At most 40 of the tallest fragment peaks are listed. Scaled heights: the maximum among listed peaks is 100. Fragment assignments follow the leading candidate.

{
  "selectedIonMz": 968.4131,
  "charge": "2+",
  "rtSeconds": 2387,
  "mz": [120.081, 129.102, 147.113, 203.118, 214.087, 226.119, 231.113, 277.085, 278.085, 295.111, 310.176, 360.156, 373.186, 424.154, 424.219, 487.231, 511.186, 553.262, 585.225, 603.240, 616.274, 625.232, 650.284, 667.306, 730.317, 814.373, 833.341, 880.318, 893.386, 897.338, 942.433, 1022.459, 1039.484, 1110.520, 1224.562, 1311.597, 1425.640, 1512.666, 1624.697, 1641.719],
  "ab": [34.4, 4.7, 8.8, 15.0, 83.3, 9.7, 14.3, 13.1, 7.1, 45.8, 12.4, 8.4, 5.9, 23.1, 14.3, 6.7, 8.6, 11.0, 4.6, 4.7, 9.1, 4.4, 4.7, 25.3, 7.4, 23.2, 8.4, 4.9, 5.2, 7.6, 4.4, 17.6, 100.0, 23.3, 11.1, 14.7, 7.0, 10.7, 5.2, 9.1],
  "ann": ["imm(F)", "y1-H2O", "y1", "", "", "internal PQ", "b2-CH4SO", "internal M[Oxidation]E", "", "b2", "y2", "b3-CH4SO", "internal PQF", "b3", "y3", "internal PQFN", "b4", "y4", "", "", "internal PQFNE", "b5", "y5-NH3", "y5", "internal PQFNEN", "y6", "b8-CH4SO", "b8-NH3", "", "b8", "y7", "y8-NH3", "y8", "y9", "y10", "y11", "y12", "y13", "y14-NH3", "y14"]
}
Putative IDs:
#1 FM[Oxidation]ESNSNAPQFNENYK, probability 99%
PTMs: oxidation on M2
Elemental formula: C83H118N22O30S
Mass error: +0.6 ppm
Bonds covered: 14 of 15
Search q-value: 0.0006
Protein's organism: Plasmodium falciparum
Observed mass: 1934.812 Da
Specificity: one end was not made by the enzyme
Residues the ladder does not order: F1-M2

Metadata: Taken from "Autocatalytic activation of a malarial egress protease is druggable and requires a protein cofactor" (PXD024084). The origin of the sample is Plasmodium falciparum 3D7. Recorded for this sample: material: schizonts (in human erythrocytes); extract: anti-HA immunoprecipitate, SDS-PAGE gel band; fraction: gel band I. The proteins underwent trypsin digestion. Instrument = Orbitrap Fusion Lumos; fragmentation = HCD.